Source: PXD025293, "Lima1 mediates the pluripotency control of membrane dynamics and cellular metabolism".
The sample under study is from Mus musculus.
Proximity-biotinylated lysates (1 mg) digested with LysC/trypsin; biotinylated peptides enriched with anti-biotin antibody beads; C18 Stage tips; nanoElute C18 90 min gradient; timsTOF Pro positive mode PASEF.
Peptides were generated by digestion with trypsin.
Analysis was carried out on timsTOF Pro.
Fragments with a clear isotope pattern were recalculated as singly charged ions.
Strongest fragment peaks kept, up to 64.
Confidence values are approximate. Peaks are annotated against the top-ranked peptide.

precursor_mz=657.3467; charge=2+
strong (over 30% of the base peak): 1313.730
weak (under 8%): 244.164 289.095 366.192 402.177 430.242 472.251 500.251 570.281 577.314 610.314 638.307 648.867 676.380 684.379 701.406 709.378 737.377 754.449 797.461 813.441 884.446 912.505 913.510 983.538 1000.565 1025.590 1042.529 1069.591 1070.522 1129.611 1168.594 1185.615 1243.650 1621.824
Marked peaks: y2 at 244.16 | y3 at 430.24 | y4 at 577.31 | y5 at 676.38 | y6 at 813.44 | y7 at 912.51 | y8 at 1025.59 | y9 at 1185.62 | b3 at 289.10 | b4 at 402.18 | b6 at 638.31 | b7 at 737.38 | b8 at 884.45 | b9 at 1070.52 | y9-NH3 at 1168.59 | a6 at 610.31 | a7 at 709.38 | a9 at 1042.53 | internal HVFW at 570.28
Shortlist:
1) AGC(+57.02)LVHVFWPK	0.99
Formula: C63H92N16O13S | Calculated mass: 1312.6750 Da | Intensity explained: 25% | Protein: Mitofusin-1 (Mfn1, Q811U4) | Location: 154-164 | Order not shown by the fragments: A1-G2, P10-K11